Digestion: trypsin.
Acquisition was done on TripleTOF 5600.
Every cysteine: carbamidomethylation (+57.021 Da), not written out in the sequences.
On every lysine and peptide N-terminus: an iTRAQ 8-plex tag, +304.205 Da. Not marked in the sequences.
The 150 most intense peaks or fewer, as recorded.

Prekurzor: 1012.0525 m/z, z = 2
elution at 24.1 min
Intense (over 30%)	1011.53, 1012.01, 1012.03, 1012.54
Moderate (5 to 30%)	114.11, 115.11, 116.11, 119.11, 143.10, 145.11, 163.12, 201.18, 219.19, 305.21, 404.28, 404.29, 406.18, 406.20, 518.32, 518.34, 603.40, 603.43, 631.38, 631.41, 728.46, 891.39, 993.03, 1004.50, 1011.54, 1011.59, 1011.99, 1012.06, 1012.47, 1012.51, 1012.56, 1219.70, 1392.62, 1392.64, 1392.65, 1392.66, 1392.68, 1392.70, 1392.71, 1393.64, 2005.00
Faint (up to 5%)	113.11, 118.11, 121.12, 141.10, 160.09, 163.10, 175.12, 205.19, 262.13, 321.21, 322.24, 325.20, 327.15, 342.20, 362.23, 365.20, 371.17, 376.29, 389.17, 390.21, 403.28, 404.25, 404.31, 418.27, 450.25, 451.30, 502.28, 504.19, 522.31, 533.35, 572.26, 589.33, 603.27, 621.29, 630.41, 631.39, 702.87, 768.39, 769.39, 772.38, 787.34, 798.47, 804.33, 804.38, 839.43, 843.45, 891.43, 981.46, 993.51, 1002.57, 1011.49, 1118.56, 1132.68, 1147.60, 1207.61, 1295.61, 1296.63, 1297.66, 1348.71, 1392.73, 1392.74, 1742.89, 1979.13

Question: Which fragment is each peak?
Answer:
mz,ion
175.12,y1 +R
406.18,y3 +CA
804.38,y7
891.39,y8 +S
1004.50,y9 +I
1295.61,y11 +YQ
1392.66,y12 +P
404.28,b1 +V
518.32,b2 +N
631.41,b3 +I
728.46,b4 +P
1132.68,b7 +YQI
1219.70,b8 +S
504.19,y4-NH3
787.34,y7-NH3
1002.57,b6-NH3
376.29,a1
1012.03,parent^2
305.21,cleaved tag
113.11,reporter ion
114.11,reporter ion
115.11,reporter ion
116.11,reporter ion
118.11,reporter ion
119.11,reporter ion
121.12,reporter ion

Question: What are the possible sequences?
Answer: {"VNIPYQISPSVDCAR": "confident"}

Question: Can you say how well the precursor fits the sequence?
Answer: Error +19.4 ppm vs. calculated m/z 1012.0328.

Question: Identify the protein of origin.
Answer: Non-specific lipid-transfer protein (Ahy_B04g071450, A0A444ZKS5), residues 103 to 117.

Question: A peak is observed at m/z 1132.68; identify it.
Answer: The peak at m/z 1132.68 comes from b7, that is, the first 7 residues (VNIPYQI), charge 1+.